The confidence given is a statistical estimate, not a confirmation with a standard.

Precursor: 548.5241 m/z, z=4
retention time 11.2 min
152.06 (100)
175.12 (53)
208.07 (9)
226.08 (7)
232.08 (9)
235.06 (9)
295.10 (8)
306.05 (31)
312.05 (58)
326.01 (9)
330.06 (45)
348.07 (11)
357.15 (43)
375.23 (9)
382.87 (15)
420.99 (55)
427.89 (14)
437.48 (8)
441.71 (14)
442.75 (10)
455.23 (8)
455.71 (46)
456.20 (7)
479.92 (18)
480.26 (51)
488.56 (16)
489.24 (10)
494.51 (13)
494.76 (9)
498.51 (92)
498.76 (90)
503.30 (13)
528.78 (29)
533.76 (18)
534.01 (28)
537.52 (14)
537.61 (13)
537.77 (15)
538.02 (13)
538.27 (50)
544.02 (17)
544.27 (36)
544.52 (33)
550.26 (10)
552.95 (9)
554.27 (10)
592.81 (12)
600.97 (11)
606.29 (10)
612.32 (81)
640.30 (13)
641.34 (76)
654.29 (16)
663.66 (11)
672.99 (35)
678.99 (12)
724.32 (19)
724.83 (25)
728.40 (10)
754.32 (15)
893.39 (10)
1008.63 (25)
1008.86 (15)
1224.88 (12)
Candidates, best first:
* (+27.99)-GDRPQGDRPQGDRPQQTVR | 85%
Precursor mass error: +1.6 ppm; Share of listed intensity explained: 50%; Cleavages seen: 11 of 18; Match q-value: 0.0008; Source protein: Translation initiation factor IF-2 (infB, Q9AC25); Protein's organism: Caulobacter vibrioides; Neutral mass: 2190.067 Da
Peak annotations:
y1: 175.12
y3: 375.23
y4: 503.30
y6: 728.40
y7++: 442.75
y9++: 528.78
y10++: 592.81
y11++: 641.34
y11+++: 427.89
y12+++: 479.92
y16+++: 612.32
y17++++: 498.51
b3: 357.15
b7: 754.32
b8++: 455.71
b12++: 654.29
b13+++: 488.56
b16+++: 606.29
b18+++: 672.99
b8-NH3: 893.39
p-H2O++++: 544.02
p-NH3++++: 544.27
internal PQGDR: 554.27
y17++++ iso1: 498.76
p-NH3++++ iso1: 544.52

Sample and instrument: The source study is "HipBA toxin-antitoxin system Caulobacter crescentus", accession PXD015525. The sample analysed here came from Caulobacter vibrioides NA1000. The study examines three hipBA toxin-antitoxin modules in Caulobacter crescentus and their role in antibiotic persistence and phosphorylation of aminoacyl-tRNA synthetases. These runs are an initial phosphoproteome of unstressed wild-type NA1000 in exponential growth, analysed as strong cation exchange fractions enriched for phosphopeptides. Conditions of this sample: strain: NA1000; material: cells; genotype: wild type; time: exponential phase; medium: PYE; extract: SCX fraction, IMAC phosphopeptide enrichment. Digestion: trypsin. Instrument: Q Exactive, HCD.